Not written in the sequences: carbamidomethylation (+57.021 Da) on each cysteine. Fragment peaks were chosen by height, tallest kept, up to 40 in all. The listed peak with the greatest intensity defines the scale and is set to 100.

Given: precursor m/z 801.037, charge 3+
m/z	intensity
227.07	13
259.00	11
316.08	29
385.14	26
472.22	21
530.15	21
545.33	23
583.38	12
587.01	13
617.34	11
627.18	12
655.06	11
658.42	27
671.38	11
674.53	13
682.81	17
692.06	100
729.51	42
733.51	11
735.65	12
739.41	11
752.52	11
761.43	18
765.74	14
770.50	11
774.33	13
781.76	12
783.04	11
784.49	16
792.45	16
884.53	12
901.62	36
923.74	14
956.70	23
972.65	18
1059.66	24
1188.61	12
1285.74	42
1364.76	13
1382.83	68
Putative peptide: (+42.01)-SDASSPSTDEPPESATAALIDAAR, high, 99%
Molecular formula: C98H157N27O43; Calculated monoisotopic mass: 2400.0929 Da; Intensity explained: 66%; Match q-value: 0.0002; Neutral mass: 2400.089 Da; Residues whose order the peaks leave open: S1-A3, P6-E10, T16-A17, I20-R24
Assigned peaks: 227.07 = b2-H2O, 316.08 = b3, 385.14 = b4-H2O, 472.22 = b5-H2O, 545.33 = y5, 658.42 = y6, 692.06 = y14^2+, 729.51 = y7, 792.45 = b16-H2O^2+, 884.53 = y9-NH3, 901.62 = y9, 956.70 = y19^2+, 972.65 = y10, 1059.66 = y11, 1188.61 = y12, 1285.74 = y13, 1364.76 = y14-H2O, 1382.83 = y14

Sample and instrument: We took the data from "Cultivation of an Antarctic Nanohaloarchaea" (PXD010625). The protease here was trypsin. Analysis was carried out on Orbitrap Fusion Lumos. Fragment m/z values are accurate only to about 0.5.